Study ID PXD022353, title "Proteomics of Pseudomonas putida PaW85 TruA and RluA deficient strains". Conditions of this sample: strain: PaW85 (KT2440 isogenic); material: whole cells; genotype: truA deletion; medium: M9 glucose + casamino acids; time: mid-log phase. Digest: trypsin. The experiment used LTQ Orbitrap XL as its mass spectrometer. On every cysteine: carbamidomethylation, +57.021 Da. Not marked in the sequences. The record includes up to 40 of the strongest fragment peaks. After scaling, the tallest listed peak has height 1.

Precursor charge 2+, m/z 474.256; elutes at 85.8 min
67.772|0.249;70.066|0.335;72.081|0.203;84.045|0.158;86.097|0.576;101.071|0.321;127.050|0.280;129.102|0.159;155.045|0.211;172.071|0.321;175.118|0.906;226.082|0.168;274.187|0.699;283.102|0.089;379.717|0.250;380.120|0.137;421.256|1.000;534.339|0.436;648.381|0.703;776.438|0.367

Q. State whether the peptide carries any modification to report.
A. Negative.

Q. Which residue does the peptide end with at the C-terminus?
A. Arginine, i.e. R.

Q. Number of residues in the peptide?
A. A total of 8 residues.

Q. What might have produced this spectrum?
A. GNQNLFVR (near certain)

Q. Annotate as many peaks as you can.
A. 421.256 y3 | 175.118 y1 | 648.381 y5 | 274.187 y2 | 86.097 imm. L/I | 534.339 y4 | 776.438 y6 | 101.071 imm. Q | 172.071 b2 | 155.045 b2-NH3 | 72.081 imm. V | 84.045 imm. Q-NH3 | 283.102 b3-NH3

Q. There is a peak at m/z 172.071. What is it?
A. The peak at m/z 172.071 belongs to b2, i.e. the first 2 residues (GN), charge 1+.

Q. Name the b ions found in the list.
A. b2.